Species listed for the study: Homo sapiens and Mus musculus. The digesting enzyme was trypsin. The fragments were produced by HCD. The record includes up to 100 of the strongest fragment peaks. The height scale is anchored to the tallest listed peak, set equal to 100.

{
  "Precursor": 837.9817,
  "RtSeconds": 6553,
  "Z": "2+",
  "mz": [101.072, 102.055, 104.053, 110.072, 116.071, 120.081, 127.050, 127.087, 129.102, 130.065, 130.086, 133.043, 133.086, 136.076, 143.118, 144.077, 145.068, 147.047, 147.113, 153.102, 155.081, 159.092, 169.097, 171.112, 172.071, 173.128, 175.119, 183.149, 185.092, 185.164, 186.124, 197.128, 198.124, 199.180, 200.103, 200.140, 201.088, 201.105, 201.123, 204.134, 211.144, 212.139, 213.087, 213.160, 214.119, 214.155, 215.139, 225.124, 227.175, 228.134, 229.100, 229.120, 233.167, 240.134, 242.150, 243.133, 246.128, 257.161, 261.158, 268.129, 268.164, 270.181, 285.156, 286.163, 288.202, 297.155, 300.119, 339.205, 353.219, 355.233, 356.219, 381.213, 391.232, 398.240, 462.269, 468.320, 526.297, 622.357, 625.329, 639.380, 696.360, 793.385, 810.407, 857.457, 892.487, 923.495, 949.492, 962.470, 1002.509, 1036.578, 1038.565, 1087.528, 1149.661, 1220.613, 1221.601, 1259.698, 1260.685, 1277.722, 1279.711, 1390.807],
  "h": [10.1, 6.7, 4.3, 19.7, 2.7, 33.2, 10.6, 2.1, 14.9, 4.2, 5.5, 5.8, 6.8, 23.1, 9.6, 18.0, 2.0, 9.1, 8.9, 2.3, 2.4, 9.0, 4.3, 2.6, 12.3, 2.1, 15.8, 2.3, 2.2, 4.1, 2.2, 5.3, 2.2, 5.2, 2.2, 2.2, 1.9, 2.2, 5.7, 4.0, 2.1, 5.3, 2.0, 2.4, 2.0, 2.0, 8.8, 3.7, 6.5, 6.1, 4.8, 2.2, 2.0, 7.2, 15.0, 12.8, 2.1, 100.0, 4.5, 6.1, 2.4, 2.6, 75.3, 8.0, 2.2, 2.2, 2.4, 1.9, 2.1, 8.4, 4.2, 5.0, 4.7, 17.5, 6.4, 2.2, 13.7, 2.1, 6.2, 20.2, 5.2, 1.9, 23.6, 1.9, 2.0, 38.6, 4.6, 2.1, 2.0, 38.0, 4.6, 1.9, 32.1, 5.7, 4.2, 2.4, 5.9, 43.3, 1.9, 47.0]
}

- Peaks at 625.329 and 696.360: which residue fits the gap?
  They sit 71.031 apart, and that matches alanine (A) (residue mass 71.037).

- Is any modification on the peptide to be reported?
  Yes, carbamidomethylation on the N-terminus.

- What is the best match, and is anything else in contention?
    [+57.0215]-NIIQLIINAYSSIR (prob. 85%)

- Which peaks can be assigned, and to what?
  101.072: immonium Q
136.076: immonium Y
144.077: a1
172.071: b1
173.128: int. SI-28
175.119: y1
199.180: int. II-28
200.140: int. IN-28
201.123: int. SI
214.155: int. IQ-28
227.175: int. II
228.134: int. IN
242.150: int. IQ
257.161: a2
268.129: b2-17
285.156: b2
288.202: y2
355.233: int. IIQ
381.213: b3-17
398.240: b3
462.269: y4
468.320: int. IIQL
526.297: b4
622.357: b5-17
625.329: y5
639.380: b5
696.360: y6
793.385: y7-17
810.407: y7
923.495: y8
1036.578: y9
1149.661: y10
1259.698: y11-18
1260.685: y11-17
1277.722: y11
1390.807: y12

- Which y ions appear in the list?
  y1, y2, y4, y5, y6, y7, y8, y9, y10, y11 and y12.

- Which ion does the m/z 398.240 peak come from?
  m/z 398.240 is identified as b3, representing the first 3 residues (NII), charge 1+.